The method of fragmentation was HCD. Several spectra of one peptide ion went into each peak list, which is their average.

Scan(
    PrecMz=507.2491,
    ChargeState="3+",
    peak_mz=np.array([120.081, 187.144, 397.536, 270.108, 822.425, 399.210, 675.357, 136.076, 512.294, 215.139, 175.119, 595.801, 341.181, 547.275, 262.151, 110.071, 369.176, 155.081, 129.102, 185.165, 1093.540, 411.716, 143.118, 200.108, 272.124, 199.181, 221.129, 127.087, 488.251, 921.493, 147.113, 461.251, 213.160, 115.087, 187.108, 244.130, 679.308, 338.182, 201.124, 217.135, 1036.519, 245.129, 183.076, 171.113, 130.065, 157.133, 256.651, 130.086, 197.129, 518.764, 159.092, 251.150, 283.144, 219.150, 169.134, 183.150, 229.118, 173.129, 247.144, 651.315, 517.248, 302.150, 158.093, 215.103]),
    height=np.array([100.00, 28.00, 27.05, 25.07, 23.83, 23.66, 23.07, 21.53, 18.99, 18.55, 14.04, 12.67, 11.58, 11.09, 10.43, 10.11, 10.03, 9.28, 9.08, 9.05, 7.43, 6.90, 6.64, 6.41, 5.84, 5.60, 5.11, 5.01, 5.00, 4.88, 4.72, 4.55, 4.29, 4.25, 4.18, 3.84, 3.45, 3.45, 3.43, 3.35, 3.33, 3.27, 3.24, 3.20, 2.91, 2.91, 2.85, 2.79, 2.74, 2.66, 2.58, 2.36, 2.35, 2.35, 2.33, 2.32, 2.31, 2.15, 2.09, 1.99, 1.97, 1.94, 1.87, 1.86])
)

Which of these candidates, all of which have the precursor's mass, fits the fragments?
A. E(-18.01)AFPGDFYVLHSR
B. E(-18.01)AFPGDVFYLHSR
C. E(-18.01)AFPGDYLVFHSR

Answer: B
Match counts for b and y ions: 14 for A, 18 for B and 12 for C.

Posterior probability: 99%
Assignments: immonium H at 110.071 | immonium F at 120.081 | immonium Y at 136.076 | a2 at 155.081 | y1-17 at 158.093 | y1 at 175.119 | b2 at 183.076 | DV-28 internal at 187.108 | y3^2+ at 200.108 | DV internal at 215.103 | FP-28 internal at 217.135 | VF-28 internal at 219.150 | FP internal at 245.129 | VF internal at 247.144 | LH internal at 251.150 | y4^2+ at 256.651 | y2 at 262.151 | PGD internal at 270.108 | GDV internal at 272.124 | a3 at 302.150 | y5^2+ at 338.182 | PGDV internal at 369.176 | y10^3+ at 397.536 | y3 at 399.210 | y6^2+ at 411.716 | y7^2+ at 461.251 | y4 at 512.294 | y8^2+ at 518.764 | y9^2+ at 547.275 | y10^2+ at 595.801 | y5 at 675.357 | PGDVFY internal at 679.308 | y6 at 822.425 | y7 at 921.493 | y8 at 1036.519 | y9 at 1093.540